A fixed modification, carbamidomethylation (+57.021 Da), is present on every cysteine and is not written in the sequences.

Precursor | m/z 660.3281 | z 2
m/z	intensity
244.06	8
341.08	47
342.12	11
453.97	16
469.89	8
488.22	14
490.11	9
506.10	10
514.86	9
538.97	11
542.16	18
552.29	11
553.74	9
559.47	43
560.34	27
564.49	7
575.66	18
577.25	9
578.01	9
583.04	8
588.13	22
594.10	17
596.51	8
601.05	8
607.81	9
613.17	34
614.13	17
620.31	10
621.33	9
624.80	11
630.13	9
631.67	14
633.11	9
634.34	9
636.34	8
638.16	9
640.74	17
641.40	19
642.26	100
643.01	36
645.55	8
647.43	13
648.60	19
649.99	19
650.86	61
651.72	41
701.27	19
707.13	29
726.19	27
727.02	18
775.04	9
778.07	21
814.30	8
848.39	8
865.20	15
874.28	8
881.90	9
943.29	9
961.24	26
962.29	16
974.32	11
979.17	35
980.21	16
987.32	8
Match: DTETFIASNPPK
P(correct): 0.99
Precursor mass error: +0.9 ppm
Share of listed intensity explained: 33%
Precursor neutral mass: 1318.642 Da
Order not fixed by the main ion series: D1-T2, T4-F5, P11-K12
Matched peaks: y2 244.06, y3 341.08, y5 542.16, y10++ 552.29, b5 594.10, y6 613.17, y6 iso1 614.13, parent-H2O++ 650.86, b6 707.13, y7 726.19, b8 865.20, b9-H2O 961.24, y9 974.32, b9 979.17, b9 iso1 980.21

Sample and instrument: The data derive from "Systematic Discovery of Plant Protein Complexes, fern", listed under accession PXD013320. The specimen is from Ceratopteris richardii. Sample conditions: run type: fraction series; material: frond extract; extract: native extract, size exclusion chromatography. The digest was prepared with trypsin. Run on Orbitrap Fusion. MS2 resolution: low (0.5 m/z tolerance).